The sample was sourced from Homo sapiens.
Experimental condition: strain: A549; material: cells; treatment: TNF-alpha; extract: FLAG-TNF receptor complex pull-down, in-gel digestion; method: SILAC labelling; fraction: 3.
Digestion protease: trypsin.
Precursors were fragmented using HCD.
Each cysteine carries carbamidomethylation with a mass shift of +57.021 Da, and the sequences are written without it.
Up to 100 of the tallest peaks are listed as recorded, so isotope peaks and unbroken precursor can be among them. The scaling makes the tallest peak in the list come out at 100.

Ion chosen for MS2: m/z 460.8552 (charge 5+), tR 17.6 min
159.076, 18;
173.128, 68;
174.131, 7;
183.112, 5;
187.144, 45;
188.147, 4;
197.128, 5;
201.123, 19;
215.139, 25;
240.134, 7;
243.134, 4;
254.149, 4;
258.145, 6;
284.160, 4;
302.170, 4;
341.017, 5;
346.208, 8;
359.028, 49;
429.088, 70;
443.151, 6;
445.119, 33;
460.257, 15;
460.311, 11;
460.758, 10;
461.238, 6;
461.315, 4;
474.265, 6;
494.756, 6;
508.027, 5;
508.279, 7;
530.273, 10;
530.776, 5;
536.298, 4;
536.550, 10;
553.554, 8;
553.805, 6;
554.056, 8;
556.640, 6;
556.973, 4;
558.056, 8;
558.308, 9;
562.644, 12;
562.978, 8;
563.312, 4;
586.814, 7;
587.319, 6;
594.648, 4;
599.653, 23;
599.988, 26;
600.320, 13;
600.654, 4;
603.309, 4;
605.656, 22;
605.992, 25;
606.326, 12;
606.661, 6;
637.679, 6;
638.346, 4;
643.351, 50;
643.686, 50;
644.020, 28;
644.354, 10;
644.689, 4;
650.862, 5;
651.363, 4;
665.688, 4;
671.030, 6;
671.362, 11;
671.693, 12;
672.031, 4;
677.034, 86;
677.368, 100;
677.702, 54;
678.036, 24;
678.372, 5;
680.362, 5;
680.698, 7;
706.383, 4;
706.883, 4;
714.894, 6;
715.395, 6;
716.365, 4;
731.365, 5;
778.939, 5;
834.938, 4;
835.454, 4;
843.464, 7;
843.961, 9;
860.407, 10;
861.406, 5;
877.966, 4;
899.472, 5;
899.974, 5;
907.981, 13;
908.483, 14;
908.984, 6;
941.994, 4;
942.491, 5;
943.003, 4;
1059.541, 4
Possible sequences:
#1 ASLTLEEKQKLAKEQEQAQK - 0.99
Mods: none
Molecular formula: C98H170N28O35
Monoisotopic mass: 2299.2383 Da
Backbone bonds with an ion: 16 of 19
Organism: Homo sapiens
Measured neutral mass: 2299.240 Da
Residues whose order the peaks leave open: A1-S2, A18-K20
Fragment ions:
- 346.208: y(3) +AQK
- 474.265: y(4) +Q
- 603.309: y(5) +E
- 731.365: y(6) +Q
- 860.407: y(7) +E
- 494.756: y(8)^2 +K
- 1059.541: y(9) +A
- 530.273: y(9)^2
- 586.814: y(10)^2 +L
- 650.862: y(11)^2 +K
- 714.894: y(12)^2 +Q
- 778.939: y(13)^2 +K
- 843.464: y(14)^2 +E
- 562.644: y(14)^3
- 907.981: y(15)^2 +E
- 605.656: y(15)^3
- 643.351: y(16)^3 +L
- 677.034: y(17)^3 +T
- 159.076: b(2) +AS
- 258.145: y(2)-NH3
- 706.383: y(12)-NH3^2
- 899.472: y(15)-NH3^2
- 254.149: b(3)-H2O
- 284.160: int SLT-H2O
- 302.170: int SLT
- 530.776: y(9)^2 iso1
- 562.978: y(14)^3 iso1
- 563.312: y(14)^3 iso2
- 587.319: y(10)^2 iso1
- 605.992: y(15)^3 iso1
- 606.326: y(15)^3 iso2
- 606.661: y(15)^3 iso3
- 643.686: y(16)^3 iso1
- 644.020: y(16)^3 iso2
- 644.354: y(16)^3 iso3
- 651.363: y(11)^2 iso1
- 677.368: y(17)^3 iso1
- 677.702: y(17)^3 iso2
- 678.036: y(17)^3 iso3
- 706.883: y(12)-NH3^2 iso1
- 715.395: y(12)^2 iso1
- 843.961: y(14)^2 iso1
- 861.406: y(7) iso1
- 899.974: y(15)-NH3^2 iso1
- 908.483: y(15)^2 iso1
- 908.984: y(15)^2 iso2